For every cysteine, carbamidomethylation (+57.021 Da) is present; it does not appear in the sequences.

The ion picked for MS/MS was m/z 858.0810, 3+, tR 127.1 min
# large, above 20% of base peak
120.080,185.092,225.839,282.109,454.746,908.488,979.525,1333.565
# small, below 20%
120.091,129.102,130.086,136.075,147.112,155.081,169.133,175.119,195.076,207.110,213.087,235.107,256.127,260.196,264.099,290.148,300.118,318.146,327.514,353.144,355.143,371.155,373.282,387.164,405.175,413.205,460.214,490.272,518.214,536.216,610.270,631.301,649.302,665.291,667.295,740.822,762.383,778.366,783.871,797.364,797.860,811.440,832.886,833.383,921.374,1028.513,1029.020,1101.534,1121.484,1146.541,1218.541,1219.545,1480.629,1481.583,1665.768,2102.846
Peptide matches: no reliable match
Observed mass: 2571.221 Da

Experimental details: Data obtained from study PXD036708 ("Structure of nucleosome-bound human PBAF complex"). The sample under study is from Homo sapiens. Experimental condition: strain: Expi293F; material: purified recombinant PBAF complex bound to acetylated nucleosome; treatment: DSS cross-linking with ADP-BeF3. Enzyme used for proteolysis: trypsin. Run on Q Exactive, fragmented with HCD.